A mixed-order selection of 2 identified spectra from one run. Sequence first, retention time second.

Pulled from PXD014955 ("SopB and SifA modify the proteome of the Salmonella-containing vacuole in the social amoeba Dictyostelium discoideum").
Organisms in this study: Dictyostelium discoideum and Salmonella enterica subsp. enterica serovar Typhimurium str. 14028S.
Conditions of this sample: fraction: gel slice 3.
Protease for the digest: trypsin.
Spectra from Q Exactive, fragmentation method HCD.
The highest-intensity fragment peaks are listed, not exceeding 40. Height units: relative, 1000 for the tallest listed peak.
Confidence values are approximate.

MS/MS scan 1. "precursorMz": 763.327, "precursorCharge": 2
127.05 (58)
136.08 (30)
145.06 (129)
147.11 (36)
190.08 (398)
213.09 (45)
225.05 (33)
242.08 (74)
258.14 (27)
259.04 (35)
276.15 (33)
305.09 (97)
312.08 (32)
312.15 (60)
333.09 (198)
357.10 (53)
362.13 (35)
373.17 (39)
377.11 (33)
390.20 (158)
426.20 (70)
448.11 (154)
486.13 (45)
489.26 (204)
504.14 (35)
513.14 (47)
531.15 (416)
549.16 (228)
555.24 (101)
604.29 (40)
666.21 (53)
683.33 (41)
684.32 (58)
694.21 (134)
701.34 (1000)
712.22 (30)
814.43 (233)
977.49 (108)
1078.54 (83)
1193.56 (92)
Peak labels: 701.34: y6 | 531.15: b4-H2O | 814.43: y7 | 549.16: b4 | 489.26: y4 | 333.09: b2 | 390.20: y3 | 448.11: b3 | 694.21: b5-H2O | 145.06: a1 | 977.49: y8 | 555.24: int PDVNE | 305.09: a2 | 1193.56: y10 | 1078.54: y9 | 426.20: int PDVN | 312.15: int PDV | 684.32: y6-NH3 | 213.09: int PD | 683.33: y6-H2O | 604.29: y5 | 373.17: y3-NH3 | 147.11: y1 | 276.15: y2 | 377.11: int C[Carbamidomethyl]DT | 136.08: immonium Y | 712.22: b5 | 258.14: y2-H2O
Possible sequences:
#1 [Carbamidomethyl]-DC[Carbamidomethyl]DTYIPDVNEK | 0.85
#2 D[Carbamidomethyl]C[Carbamidomethyl]DTYIPDVNEK | 0.05
Positional isomers that this scan does not fully resolve.
RT (min): 12.6

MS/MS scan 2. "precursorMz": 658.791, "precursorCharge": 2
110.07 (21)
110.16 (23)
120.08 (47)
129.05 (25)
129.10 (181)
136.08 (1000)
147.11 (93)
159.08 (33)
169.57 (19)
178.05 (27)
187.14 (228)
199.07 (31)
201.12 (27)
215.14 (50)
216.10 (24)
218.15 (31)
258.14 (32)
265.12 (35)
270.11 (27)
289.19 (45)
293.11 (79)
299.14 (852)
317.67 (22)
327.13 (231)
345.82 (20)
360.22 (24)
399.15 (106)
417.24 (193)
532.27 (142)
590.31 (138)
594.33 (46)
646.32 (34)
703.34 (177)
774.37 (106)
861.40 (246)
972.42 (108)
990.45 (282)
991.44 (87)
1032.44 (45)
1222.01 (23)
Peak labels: 136.08: immonium Y | 299.14: a2 | 990.45: y11 | 861.40: y10 | 327.13: b2 | 417.24: y5 | 129.10: y1-H2O | 703.34: y8 | 532.27: y6 | 774.37: y9 | 147.11: y1 | 293.11: int YE | 289.19: y3 | 265.12: int YE-CO | 646.32: y7 | 159.08: int SA | 218.15: y2 | 201.12: y2-NH3 | 216.10: int SAG | 360.22: y4
Possible sequences:
#1 YYESAGNN[Deamidated]GAAAK | 0.98
RT (min): 5.6